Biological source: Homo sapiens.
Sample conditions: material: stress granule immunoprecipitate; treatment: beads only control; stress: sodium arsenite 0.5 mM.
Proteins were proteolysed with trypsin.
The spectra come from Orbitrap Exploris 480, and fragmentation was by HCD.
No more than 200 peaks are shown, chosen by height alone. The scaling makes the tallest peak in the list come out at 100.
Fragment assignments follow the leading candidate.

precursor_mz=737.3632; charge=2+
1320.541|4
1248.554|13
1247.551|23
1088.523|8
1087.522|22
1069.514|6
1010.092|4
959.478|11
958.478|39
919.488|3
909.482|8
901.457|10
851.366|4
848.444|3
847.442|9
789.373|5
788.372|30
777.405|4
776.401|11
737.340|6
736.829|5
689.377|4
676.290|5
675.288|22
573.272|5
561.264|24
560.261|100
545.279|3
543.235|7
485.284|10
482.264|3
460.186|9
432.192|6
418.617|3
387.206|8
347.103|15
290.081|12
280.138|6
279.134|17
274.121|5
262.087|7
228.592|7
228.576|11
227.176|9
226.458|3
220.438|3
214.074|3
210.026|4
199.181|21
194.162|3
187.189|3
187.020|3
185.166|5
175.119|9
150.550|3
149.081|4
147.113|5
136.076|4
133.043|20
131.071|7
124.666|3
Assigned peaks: 175.119 is y1 +R, 560.261 is y4 +PQC[Carbamidomethyl], 675.288 is y5 +D, 788.372 is y6 +L, 901.457 is y7 +L, 958.478 is y8 +G, 1087.522 is y9 +E, 1247.551 is y10 +C[Carbamidomethyl], 227.176 is b2 +LL, 387.206 is b3 +C[Carbamidomethyl], 573.272 is b5 +EG, 543.235 is y4-NH3, 1069.514 is y9-H2O, 199.181 is a2, 545.279 is a5, 262.087 is internal C[Carbamidomethyl]E-CO, 274.121 is internal LC[Carbamidomethyl], 290.081 is internal C[Carbamidomethyl]E, 347.103 is internal C[Carbamidomethyl]EG, 460.186 is internal LC[Carbamidomethyl]EG, 133.043 is C(cam) immonium, 561.264 is y4 iso1, 676.290 is y5 iso1, 789.373 is y6 iso1, 959.478 is y8 iso1, 1088.523 is y9 iso1, 1248.554 is y10 iso1
Peptide matches:
1. LLC[Carbamidomethyl]EGLLDPQC[Carbamidomethyl]R [0.99]
Theoretical neutral mass: 1472.7116 Da; Error: +0.2 ppm; Bonds covered: 8 of 11; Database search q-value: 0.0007; Protein match: Ribonuclease inhibitor (RNH1, P13489); Position in protein: 132-143; Measured neutral mass: 1472.712 Da